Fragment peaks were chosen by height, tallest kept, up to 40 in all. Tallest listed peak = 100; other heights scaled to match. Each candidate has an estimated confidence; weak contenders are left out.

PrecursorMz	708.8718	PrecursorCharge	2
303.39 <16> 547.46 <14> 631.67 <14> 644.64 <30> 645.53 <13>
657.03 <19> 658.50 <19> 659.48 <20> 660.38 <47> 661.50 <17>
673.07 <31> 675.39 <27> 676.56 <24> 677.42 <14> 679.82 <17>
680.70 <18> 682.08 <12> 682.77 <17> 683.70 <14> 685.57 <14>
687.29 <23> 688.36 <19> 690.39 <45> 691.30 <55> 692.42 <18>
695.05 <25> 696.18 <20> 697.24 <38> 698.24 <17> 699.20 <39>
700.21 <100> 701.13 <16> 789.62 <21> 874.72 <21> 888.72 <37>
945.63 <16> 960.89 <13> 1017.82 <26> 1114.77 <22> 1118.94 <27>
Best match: VGAATEVELEDRK (confident)
Molecular formula: C59H101N17O23
Bonds covered: 8 of 12
Source protein: RuBisCO large subunit-binding protein subunit alpha, chloroplastic (SELMODRAFT_104038, D8RRA0)
Residues: 385-397
Protein's organism: Selaginella moellendorffii
Precursor neutral mass: 1415.729 Da
Stretches of unproven order: G2-A4, E10-D11, R12-K13
Marked peaks: y2 at 303.39, y4 at 547.46, y5 at 660.38, y6 at 789.62, y7 at 888.72, y8 at 1017.82, y9 at 1118.94, y12^2+ at 659.48, b11 at 1114.77, precursor-H2O^2+ at 700.21, y5 iso1 at 661.50

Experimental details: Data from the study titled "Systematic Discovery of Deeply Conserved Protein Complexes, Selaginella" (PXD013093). Sample from Selaginella moellendorffii. Sample conditions: run type: fraction series; material: green tissue; extract: native protein extract, size exclusion chromatography; fraction: SEC fraction 23. Cleaved with trypsin. What were the spectra measured on? Orbitrap Fusion Lumos. The fragment scans are low resolution (about ±0.5 m/z).